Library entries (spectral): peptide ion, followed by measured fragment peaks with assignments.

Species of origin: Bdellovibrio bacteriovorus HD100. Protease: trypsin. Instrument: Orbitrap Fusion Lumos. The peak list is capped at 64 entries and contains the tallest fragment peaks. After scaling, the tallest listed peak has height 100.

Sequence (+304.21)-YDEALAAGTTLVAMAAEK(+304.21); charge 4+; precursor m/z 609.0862
149.044 12%,
159.092 7%,
167.055 9%,
221.084 12%,
225.042 35%,
226.814 65%,
226.830 45%,
227.039 21%,
239.094 39%,
240.094 17%,
241.091 24%,
295.102 8%,
299.061 18%,
301.057 13%,
336.173 6%,
346.200 7%,
355.069 22%,
392.198 15%,
448.738 17%,
451.320 49% "y1+",
484.258 12%,
562.351 7% "y2-H2O+",
580.363 34% "y2+",
583.308 7% "b2+",
631.324 16%,
640.327 16%,
651.397 33% "y3+",
712.345 46% "b3+",
722.441 25% "y4+",
725.499 6%,
740.800 6%,
755.390 8% "a4+",
783.383 100% "b4+",
819.448 11%,
853.478 10% "y5+",
896.470 12% "b5+",
924.516 14% "y6+",
967.507 10% "b6+",
988.492 9%,
989.493 10%,
1056.593 6%,
1090.775 6%,
2306.627 7%
Certainty: 99%

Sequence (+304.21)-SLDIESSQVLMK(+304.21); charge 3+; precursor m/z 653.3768
216.097 5%,
226.821 12%,
230.170 3%,
233.179 3%,
254.149 16%,
258.144 2%,
285.118 2%,
303.129 3%,
305.214 3% "whole tag",
330.674 3%,
331.176 4%,
331.677 5%,
339.238 3%,
345.223 3%,
351.211 11%,
367.226 3%,
392.247 2% "b1+",
416.260 6%,
429.256 5%,
431.745 5%,
434.256 6%,
451.320 18% "y1+",
475.261 4%,
485.797 4%,
491.278 20%,
503.293 16%,
520.307 6%,
529.313 3%,
545.340 16%,
576.367 17%,
577.352 3%,
582.360 20% "y2+",
604.362 100%,
616.376 16%,
620.357 29% "b3+",
648.388 9%,
687.413 19%,
695.444 17% "y3+",
733.441 19% "b4+",
758.450 11%,
761.436 11%,
772.489 2%,
794.513 3% "y4+",
800.482 14%,
815.472 27%,
817.120 6%,
817.453 16%,
857.503 44%,
862.483 13% "b5+",
902.503 21%,
949.515 4% "b6+",
953.516 4%,
970.586 4%,
971.521 3%,
973.590 2%,
989.535 39%,
1018.536 3% "b7-H2O+",
1144.628 20%,
1145.627 34%,
1146.108 7%,
1149.646 10%,
1150.652 15%,
1159.639 14%,
1258.708 3%
Certainty: 99%

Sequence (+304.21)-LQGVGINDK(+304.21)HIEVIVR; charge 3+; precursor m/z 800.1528
226.808 6%,
226.822 100%,
230.171 5%,
233.180 10%,
305.214 10% "whole tag",
390.302 6% "a1+",
404.283 16%,
418.300 12% "b1+",
451.320 16%,
486.340 10% "y4+",
499.254 5%,
517.365 12%,
576.336 4%,
603.380 5% "b3+",
609.388 9%,
615.383 6% "y5+",
638.372 6%,
671.398 9%,
681.188 5%,
683.661 5%,
745.264 4%,
759.469 5% "b5+",
794.477 13% "p-NH3+++",
865.522 6% "y7+",
872.555 6% "b6+",
927.044 10% "y14++",
982.574 7% "y15-NH3++",
991.571 7%,
1001.448 5%,
1082.575 7%,
1101.607 8% "b8+",
1111.157 9%,
1119.157 32%,
1119.659 56%,
1122.162 18%,
1195.647 6%,
1437.789 16%,
1438.794 25%,
1439.778 14%
Certainty: 99%